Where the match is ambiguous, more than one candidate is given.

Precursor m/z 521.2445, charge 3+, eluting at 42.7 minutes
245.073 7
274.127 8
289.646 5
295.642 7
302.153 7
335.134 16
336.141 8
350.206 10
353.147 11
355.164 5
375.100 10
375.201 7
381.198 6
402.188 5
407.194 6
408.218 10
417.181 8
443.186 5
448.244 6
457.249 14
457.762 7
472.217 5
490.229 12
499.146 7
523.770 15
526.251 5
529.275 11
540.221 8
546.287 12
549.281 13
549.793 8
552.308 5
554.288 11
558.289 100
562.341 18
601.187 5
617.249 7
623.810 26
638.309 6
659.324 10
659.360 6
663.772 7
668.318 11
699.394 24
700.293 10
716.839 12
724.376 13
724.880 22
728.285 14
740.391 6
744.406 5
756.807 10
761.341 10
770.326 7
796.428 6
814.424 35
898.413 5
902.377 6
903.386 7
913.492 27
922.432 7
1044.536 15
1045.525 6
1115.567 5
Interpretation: EDAMAMVDHC(pam)LKK
Reliability: 99%
Chemical formula: C64H108N18O21S3
Calculated mass: 1560.7099 Da
Backbone bonds with an ion: 9 of 12
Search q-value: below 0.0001
Protein: Matrin-3 (MATR3, P43243)
Location: 543-555
Protein's organism: Homo sapiens
Precursor neutral mass: 1560.712 Da
Order not shown by the fragments: C10-K13
Matched peaks: {"245.073": "b_2", "302.153": "internal-AMV", "350.206": "y_5(2+)", "417.181": "internal-AMVD", "448.244": "y_7-H2O(2+)", "457.249": "y_7(2+)", "540.221": "internal-DHC(pam)L", "549.281": "y_9-H2O(2+)", "558.289": "y_9(2+)", "562.341": "y_4", "623.810": "y_10(2+)", "659.324": "y_11(2+)", "699.394": "y_5", "716.839": "y_12(2+)", "796.428": "y_6-H2O", "814.424": "y_6", "913.492": "y_7", "1044.536": "y_8", "1115.567": "y_9"}

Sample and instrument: Sample from Homo sapiens. Conditions of this sample: material: cerebral cortex; clinical group: chronic traumatic encephalopathy; extract: sarkosyl-insoluble fraction. Digest: trypsin. The data come from timsTOF Pro.